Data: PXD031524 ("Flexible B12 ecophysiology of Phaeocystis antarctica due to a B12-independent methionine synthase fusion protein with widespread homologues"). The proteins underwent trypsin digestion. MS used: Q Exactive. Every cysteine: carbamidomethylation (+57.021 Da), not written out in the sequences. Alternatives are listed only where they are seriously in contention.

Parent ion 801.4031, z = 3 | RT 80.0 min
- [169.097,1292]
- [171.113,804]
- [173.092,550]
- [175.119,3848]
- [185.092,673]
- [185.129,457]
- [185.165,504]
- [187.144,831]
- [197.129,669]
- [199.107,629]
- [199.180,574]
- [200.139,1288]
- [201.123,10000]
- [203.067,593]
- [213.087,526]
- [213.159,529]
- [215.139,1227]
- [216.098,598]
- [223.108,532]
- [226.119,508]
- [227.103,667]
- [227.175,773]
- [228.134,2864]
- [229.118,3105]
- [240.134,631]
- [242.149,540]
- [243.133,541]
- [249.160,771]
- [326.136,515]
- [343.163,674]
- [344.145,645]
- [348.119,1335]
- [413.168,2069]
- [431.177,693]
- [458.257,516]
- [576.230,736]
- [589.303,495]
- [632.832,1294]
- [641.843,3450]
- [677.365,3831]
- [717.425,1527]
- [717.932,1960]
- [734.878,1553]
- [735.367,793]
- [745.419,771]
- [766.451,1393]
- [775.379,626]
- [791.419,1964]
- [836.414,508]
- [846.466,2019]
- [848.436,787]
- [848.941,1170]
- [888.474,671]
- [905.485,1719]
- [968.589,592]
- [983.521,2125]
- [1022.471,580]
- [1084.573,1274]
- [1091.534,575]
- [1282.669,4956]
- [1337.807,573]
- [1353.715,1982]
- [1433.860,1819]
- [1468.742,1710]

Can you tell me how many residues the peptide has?
Length: 21 residues.

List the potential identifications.
#1 DIDSYLNIDAPTTHTTQLIDR	99%

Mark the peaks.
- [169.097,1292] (internal AP)
- [171.113,804] (internal PT-CO)
- [173.092,550] (unknown)
- [175.119,3848] (y_1)
- [185.092,673] (unknown)
- [185.129,457] (unknown)
- [185.165,504] (unknown)
- [187.144,831] (unknown)
- [197.129,669] (unknown)
- [199.107,629] (internal PT)
- [199.180,574] (internal LI-CO)
- [200.139,1288] (internal LN-CO)
- [201.123,10000] (a_2)
- [203.067,593] (internal DS)
- [213.087,526] (unknown)
- [213.159,529] (unknown)
- [215.139,1227] (unknown)
- [216.098,598] (unknown)
- [223.108,532] (unknown)
- [226.119,508] (unknown)
- [227.103,667] (unknown)
- [227.175,773] (internal LI)
- [228.134,2864] (internal LN)
- [229.118,3105] (b_2)
- [240.134,631] (unknown)
- [242.149,540] (internal QL)
- [243.133,541] (unknown)
- [249.160,771] (unknown)
- [326.136,515] (b_3-H2O)
- [343.163,674] (internal NID)
- [344.145,645] (b_3)
- [348.119,1335] (unknown)
- [413.168,2069] (b_4-H2O)
- [431.177,693] (b_4)
- [458.257,516] (unknown)
- [576.230,736] (b_5-H2O)
- [589.303,495] (unknown)
- [632.832,1294] (y_11-H2O++)
- [641.843,3450] (y_11++)
- [677.365,3831] (y_12++)
- [717.425,1527] (unknown)
- [717.932,1960] (unknown)
- [734.878,1553] (y_13++)
- [735.367,793] (unknown)
- [745.419,771] (y_6)
- [766.451,1393] (unknown)
- [775.379,626] (unknown)
- [791.419,1964] (y_14++)
- [836.414,508] (unknown)
- [846.466,2019] (y_7)
- [848.436,787] (y_15++)
- [848.941,1170] (y_15++ isotope)
- [888.474,671] (unknown)
- [905.485,1719] (unknown)
- [968.589,592] (unknown)
- [983.521,2125] (y_8)
- [1022.471,580] (unknown)
- [1084.573,1274] (y_9)
- [1091.534,575] (unknown)
- [1282.669,4956] (y_11)
- [1337.807,573] (unknown)
- [1353.715,1982] (y_12)
- [1433.860,1819] (unknown)
- [1468.742,1710] (y_13)

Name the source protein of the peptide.
EF-hand domain-containing protein 1 (PANT1444_LOCUS19932, A0A6T7TY95), residues 323 to 343.